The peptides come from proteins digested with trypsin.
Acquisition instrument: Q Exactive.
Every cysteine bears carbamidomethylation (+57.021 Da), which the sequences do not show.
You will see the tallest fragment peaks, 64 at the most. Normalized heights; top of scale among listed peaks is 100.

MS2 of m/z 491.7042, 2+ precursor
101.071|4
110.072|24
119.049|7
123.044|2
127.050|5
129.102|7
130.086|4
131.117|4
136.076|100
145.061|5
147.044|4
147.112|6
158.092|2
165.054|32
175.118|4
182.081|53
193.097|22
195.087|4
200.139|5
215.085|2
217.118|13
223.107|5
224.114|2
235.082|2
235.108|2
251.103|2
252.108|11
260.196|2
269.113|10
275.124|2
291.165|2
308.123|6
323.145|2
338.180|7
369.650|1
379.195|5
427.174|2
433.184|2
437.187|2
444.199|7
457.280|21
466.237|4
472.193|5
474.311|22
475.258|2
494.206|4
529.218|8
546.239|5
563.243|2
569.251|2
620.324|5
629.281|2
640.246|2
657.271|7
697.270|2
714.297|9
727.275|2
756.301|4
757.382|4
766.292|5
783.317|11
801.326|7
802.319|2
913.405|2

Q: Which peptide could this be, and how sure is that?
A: GYNHGQGSY
Probability correct: 99%

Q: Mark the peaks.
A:
101.07  imm(Q)
110.07  imm(H)
127.05  internal GS-H2O
136.08  imm(Y)
145.06  internal GS
182.08  y1
193.10  a2
195.09  internal HG
224.11  internal NH-CO
251.10  y2-H2O
252.11  internal NH
269.11  y2
308.12  y3-H2O
323.15  internal HGQ
437.19  internal NHGQ
444.20  a4
472.19  b4
529.22  b5
629.28  a6
640.25  b6-NH3
657.27  b6
697.27  b7-NH3
714.30  b7
783.32  b8-H2O
801.33  b8